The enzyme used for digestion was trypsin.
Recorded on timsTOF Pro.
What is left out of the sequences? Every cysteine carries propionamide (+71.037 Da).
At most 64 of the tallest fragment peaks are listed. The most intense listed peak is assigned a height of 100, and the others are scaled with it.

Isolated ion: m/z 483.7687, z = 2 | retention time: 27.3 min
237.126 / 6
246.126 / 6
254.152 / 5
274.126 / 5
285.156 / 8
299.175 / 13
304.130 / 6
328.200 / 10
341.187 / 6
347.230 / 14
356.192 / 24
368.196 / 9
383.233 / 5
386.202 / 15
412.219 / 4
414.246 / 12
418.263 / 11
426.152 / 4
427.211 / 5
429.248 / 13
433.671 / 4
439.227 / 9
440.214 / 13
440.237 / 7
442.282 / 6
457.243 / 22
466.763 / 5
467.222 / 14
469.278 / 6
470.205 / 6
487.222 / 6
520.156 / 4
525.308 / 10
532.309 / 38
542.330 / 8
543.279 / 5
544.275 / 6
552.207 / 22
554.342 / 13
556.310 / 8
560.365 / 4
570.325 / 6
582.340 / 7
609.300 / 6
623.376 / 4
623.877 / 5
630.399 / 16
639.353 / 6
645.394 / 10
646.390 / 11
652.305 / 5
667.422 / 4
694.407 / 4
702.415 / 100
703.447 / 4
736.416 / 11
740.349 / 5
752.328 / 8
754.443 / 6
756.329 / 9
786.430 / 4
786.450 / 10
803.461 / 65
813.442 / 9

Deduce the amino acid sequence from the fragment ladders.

A precursor at m/z 483.7687 with charge 2+ means a neutral mass of 965.523 Da.

We read the y series from the C-terminus, starting from water plus a proton (19.018):
y? 347.230: +328.212 = residues not identified by this step
y? 418.263: +71.033 = A
y? 532.309: +114.046 = N
y? 645.394: +113.085 = L/I
y? 702.415: +57.021 = G
y? 803.461: +101.046 = T
MH+ minus the last y ion: 163.07 = Y

That gives YTGLNA(328.212 Da); these steps do not settle the rest. Mass does not tell L from I, so L stands for either.

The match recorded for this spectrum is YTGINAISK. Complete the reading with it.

The gap of 328.212 is ISK, calculated 328.211.
The peptide's calculated mass is 965.518 Da.

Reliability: 99%
Explained peaks:
237.126: a2
285.156: internal-GIN
304.130: b3-H2O
347.230: y3
356.192: internal-GINA
386.202: internal-TGIN
418.263: y4
532.309: y5
645.394: y6
702.415: y7
786.430: y8-NH3
803.461: y8